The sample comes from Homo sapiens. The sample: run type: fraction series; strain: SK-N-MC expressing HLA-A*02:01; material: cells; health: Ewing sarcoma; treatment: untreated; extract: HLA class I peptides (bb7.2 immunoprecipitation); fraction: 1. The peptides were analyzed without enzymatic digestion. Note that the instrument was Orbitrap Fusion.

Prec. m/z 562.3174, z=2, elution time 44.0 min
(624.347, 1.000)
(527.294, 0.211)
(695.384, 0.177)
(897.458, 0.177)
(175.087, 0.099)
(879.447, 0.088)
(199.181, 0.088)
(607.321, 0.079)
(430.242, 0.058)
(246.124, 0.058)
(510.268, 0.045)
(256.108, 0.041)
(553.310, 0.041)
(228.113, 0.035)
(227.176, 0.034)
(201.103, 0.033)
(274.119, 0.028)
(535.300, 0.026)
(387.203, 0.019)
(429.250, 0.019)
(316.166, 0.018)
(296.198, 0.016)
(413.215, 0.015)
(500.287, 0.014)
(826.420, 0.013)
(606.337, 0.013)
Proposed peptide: LIAMAFLMLT
Match confidence: high
Formula: C53H90N10O12S2
Theoretical neutral mass: 1122.6181 Da
Precursor error: +1.9 ppm
Explained intensity: 69%
Bonds covered: 4 of 9
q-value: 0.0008
Source protein: NADH-ubiquinone oxidoreductase chain 1 (MT-ND1, P03886)
Position in protein: 14-23
Precursor neutral mass: 1122.620 Da
Annotation: {"a2": 199.181, "b2": 227.176, "IAMA internal": 387.203, "b4": 429.250, "b5": 500.287, "parent-H2O^2": 553.310, "y5-H2O": 606.337, "y5": 624.347, "y6": 695.384, "y7": 826.420, "y8-H2O": 879.447, "y8": 897.458}